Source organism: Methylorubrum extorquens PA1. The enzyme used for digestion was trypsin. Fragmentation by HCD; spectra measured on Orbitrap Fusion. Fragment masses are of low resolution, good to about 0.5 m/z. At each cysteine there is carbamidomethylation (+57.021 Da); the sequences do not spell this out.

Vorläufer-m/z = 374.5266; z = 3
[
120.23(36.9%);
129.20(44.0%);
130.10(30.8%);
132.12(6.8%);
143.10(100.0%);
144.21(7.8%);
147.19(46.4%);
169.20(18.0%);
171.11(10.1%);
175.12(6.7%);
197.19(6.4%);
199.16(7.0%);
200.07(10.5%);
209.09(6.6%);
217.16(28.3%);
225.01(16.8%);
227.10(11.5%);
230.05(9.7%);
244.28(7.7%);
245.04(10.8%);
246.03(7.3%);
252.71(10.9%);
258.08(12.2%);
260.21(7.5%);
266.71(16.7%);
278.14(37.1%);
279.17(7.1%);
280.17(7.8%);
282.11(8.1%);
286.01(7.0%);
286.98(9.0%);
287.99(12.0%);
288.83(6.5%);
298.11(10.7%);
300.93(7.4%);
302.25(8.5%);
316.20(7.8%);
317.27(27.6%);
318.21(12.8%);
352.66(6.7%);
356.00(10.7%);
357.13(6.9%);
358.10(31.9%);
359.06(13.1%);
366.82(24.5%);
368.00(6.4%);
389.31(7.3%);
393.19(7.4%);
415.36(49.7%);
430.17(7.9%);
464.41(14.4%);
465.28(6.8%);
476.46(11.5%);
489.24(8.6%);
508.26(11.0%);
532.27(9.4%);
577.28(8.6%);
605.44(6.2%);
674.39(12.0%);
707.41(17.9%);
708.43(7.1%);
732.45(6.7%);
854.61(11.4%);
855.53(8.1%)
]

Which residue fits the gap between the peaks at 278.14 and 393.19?
The gap equals 115.05 and corresponds to aspartate (D), which has a residue mass of 115.03.

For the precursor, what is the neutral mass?
Result 1120.558 Da; calc: (m/z − 1.00728) × 3.

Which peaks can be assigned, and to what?
147.19 y1, 278.14 y2, 393.19 y3, 197.19 y3^2, 508.26 y4, 707.41 y6, 854.61 y7, 476.46 y8^2, 171.11 b2, 415.36 b4, 129.20 y1-H2O, 260.21 y2-H2O, 143.10 a2, 120.23 imm F, 708.43 y6 iso1, 855.53 y7 iso1

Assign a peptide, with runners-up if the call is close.
GLPFAKDDMK
Assignment confidence: near certain, 99%

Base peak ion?
Ion: a2. m/z: 143.10. Corresponds to the first 2 residues (GL), charge 1+, minus CO.

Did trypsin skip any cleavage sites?
After K6; 1 in total.

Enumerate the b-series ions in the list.
b2 and b4.